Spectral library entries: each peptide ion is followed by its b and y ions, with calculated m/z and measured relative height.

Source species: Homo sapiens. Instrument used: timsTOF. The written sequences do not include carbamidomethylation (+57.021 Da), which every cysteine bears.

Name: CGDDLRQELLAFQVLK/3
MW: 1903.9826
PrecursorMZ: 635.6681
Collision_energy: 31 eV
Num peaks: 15
409.7604 84 y7^2+
448.1133 28 b4
487.3239 26 y4
487.7035 100 b8^2+
544.2455 76 b9^2+
600.7875 33 b10^2+
634.3923 38 y5
705.4294 50 y6
729.4456 25 y12^2+
773.8696 42 b13^2+
818.5134 34 y7
844.4725 18 y14^2+
974.3996 18 b8
1087.4836 35 b9
1271.6049 32 b11

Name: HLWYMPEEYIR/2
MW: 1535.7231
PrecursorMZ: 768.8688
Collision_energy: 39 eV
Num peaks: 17
251.1503 50 b2
288.2030 47 y2
437.2296 100 b3
451.2664 47 y3
580.3090 23 y4
600.2929 39 b4
709.3515 24 y5
731.3334 22 b5
806.4043 85 y6
937.4448 84 y7
957.4287 11 b7
1086.4713 28 b8
1100.5081 39 y8
1249.5347 37 b9
1286.5874 55 y9
1362.6188 24 b10
1399.6715 26 y10

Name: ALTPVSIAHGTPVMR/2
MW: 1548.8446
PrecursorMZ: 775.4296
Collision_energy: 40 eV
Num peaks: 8
502.2806 59 y4
603.3283 58 y5
660.3497 98 y6
868.4458 62 y8
981.5298 35 y9
1068.5619 64 y10
1264.6831 31 y12
1365.7307 100 y13

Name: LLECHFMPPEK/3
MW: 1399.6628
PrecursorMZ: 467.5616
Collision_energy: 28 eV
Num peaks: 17
276.1554 46 y2
301.1544 23 y5^2+
373.2082 86 y3
443.2180 14 y7^2+
470.2609 48 y4
514.7382 56 b8^2+
523.2333 36 y8^2+
563.2646 34 b9^2+
587.7546 29 y9^2+
601.3014 31 y5
644.2966 100 y10^2+
653.3076 26 b5
748.3698 14 y6
800.3760 25 b6
885.4287 21 y7
1045.4594 14 y8
1174.5020 16 y9

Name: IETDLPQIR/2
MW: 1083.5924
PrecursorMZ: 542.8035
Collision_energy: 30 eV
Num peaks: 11
243.1339 40 b2
288.2030 16 y2
344.1816 21 b3
416.2616 19 y3
459.2086 32 b4
513.3143 90 y4
572.2926 25 b5
626.3984 50 y5
741.4254 91 y6
842.4730 100 y7
971.5156 40 y8

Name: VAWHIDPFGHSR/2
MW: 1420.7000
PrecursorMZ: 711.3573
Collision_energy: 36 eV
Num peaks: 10
399.2099 21 y3
456.2314 39 y4
494.2510 100 b4
607.3351 77 b5
700.3525 78 y6
722.3621 77 b6
815.3795 70 y7
928.4636 58 y8
1065.5225 51 y9
1251.6018 28 y10